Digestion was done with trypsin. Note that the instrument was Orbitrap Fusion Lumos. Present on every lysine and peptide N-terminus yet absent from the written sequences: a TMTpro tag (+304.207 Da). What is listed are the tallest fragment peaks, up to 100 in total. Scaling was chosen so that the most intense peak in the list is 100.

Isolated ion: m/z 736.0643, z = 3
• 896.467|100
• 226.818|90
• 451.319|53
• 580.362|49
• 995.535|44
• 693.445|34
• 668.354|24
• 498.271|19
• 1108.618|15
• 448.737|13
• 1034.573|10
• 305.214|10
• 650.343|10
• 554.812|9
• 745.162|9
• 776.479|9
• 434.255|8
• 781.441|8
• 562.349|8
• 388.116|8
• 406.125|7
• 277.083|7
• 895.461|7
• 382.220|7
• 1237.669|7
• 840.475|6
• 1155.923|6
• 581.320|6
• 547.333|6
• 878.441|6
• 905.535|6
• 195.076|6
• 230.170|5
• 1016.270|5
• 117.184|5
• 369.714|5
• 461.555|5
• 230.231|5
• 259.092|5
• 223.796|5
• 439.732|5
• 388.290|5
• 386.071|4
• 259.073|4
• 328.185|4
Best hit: EFSIDVLEEM[Oxidation]LEK
Match confidence: confident, 99%
Calculated mass: 2205.1736 Da
Bonds covered: 12 of 12
What each peak is: 896.47 (b5+), 451.32 (y1+), 580.36 (y2+), 995.54 (b6+), 693.45 (y3+), 668.35 (b3+), 1108.62 (b7+), 1034.57 (y6-CH4SO+), 305.21 (cleaved tag), 650.34 (b3-H2O+), 776.48 (y4-CH4SO+), 434.26 (b1+), 781.44 (b4+), 562.35 (y2-H2O+), 388.12 (int EEM[Oxidation]-H2O), 406.13 (int EEM[Oxidation]), 277.08 (int EM[Oxidation]), 1237.67 (b8+), 840.48 (y4+), 581.32 (b2+), 259.09 (int EE), 259.07 (int EM[Oxidation]-H2O), 328.19 (int IDV)